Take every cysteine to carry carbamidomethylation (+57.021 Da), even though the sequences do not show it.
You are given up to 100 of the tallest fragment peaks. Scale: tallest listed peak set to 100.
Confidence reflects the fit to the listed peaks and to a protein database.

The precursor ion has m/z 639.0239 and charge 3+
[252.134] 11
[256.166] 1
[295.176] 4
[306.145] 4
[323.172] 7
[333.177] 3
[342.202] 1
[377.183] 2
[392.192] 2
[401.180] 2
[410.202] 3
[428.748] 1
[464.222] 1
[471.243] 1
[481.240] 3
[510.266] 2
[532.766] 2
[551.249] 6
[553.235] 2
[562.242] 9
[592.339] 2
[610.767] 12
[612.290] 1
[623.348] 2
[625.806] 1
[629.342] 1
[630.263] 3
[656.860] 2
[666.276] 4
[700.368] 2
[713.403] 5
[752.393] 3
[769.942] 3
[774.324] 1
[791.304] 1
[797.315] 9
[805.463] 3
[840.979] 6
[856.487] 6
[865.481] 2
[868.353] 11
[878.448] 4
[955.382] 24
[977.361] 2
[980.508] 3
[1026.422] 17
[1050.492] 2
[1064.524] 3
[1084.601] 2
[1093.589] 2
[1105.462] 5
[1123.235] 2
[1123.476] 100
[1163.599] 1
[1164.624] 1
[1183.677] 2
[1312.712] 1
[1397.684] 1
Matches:
1) AYAAILEVEVPKDVLER (0.90)
Modified residues: none | Calculated monoisotopic mass: 1914.0462 Da | Bonds covered: 8 of 16 | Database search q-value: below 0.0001 | Protein match: ATPase, AAA family (MXAN_0309, Q1DFI4) | Position in protein: 279-295 | Precursor neutral mass: 1914.050 Da | Order not shown by the fragments: A1-Y2, E9-V10, P11-R17
Explained peaks:
ion	m/z
b3	306.145
b4	377.183
y7²⁺	428.748
y10²⁺	592.339
y11²⁺	656.860
y12²⁺	713.403
y13²⁺	769.942
y14²⁺	805.463
y15²⁺	840.979
y7	856.487
y9	1084.601
y10	1183.677
y11	1312.712

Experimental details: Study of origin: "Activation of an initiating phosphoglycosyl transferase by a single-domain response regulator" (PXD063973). Organism(s): Myxococcus xanthus DK 1622. Sample details: strain: DK1622 background; material: cells. Digestion: trypsin. Spectra from Orbitrap Exploris 480, fragmentation method HCD.